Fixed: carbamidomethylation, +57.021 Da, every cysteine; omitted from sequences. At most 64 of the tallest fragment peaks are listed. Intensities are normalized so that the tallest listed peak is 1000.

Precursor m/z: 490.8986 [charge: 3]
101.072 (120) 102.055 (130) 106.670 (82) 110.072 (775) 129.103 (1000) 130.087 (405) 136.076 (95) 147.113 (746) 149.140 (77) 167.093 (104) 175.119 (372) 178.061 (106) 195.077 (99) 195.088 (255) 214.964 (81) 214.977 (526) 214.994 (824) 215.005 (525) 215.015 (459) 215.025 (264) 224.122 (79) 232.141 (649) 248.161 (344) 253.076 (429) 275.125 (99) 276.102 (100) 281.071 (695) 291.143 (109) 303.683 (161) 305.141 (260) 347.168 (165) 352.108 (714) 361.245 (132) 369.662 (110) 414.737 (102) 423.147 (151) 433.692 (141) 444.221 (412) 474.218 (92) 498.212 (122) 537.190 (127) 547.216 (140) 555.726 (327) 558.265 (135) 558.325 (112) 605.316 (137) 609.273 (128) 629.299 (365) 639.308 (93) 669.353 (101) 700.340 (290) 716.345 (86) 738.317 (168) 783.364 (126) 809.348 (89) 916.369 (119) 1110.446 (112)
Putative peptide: GHREEEQEDLTK [99%]
Mods: none
Chemical formula: C59H95N19O25
Calculated monoisotopic mass: 1469.6746 Da
Share of listed intensity explained: 39%
Backbone bonds with an ion: 8 of 11
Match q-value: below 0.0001
Taxon: Homo sapiens
Measured neutral mass: 1469.674 Da
Interpreted peaks: immonium Q at 101.072, immonium E at 102.055, immonium H at 110.072, y1-H2O at 129.103, y1-NH3 at 130.087, y1 at 147.113, a2 at 167.093, b2 at 195.088, y2 at 248.161, b5²⁺ at 305.141, y3 at 361.245, b6²⁺ at 369.662, b7²⁺ at 433.692, b8²⁺ at 498.212, b9-NH3²⁺ at 547.216, b9²⁺ at 555.726, y5 at 605.316, b5 at 609.273, y6-NH3 at 716.345, b6 at 738.317, b9 at 1110.446

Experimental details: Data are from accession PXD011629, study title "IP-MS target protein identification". Conditions of this sample: material: SDS-PAGE gel band of immunoprecipitate; treatment: immunoprecipitation with monoclonal antibody; extract: antibody pull-down, in-gel digest. Proteolysis: trypsin. Fragmentation was carried out by HCD.